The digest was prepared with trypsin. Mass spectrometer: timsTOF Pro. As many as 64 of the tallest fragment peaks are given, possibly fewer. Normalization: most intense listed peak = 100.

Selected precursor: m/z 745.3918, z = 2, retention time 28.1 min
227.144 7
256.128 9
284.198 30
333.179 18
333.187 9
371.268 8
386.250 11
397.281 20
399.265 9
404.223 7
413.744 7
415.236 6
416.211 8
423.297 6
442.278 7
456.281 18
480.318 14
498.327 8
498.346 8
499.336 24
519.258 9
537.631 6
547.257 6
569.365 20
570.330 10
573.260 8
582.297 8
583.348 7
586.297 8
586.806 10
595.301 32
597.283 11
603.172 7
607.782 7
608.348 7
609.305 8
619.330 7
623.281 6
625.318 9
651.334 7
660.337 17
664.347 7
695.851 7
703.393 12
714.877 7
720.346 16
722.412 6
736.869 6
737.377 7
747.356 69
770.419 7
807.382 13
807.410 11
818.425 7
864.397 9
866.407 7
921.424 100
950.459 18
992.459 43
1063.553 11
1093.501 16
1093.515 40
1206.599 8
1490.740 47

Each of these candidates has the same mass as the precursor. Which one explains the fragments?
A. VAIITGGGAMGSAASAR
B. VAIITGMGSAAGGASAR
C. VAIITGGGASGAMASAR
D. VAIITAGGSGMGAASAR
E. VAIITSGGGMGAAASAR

D fits best. In terms of matched b and y ions, the counts are 11 for A, 11 for B, 11 for C, 16 for D and 11 for E.

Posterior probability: 99%
Annotation: 333.187: y3 +SAR, 404.223: y4 +A, 720.346: y8, 807.382: y9 +S, 864.397: y10 +G, 921.424: y11 +G, 992.459: y12 +A, 1093.501: y13 +T, 547.257: y13²⁺, 1206.599: y14 +I, 660.337: y15²⁺ +I, 695.851: y16²⁺ +A, 284.198: b3 +VAI, 397.281: b4 +I, 498.327: b5 +T, 569.365: b6 +A, 651.334: y15-H2O²⁺, 480.318: b5-H2O, 736.869: parent-NH3²⁺, 737.377: parent-NH3²⁺ M+1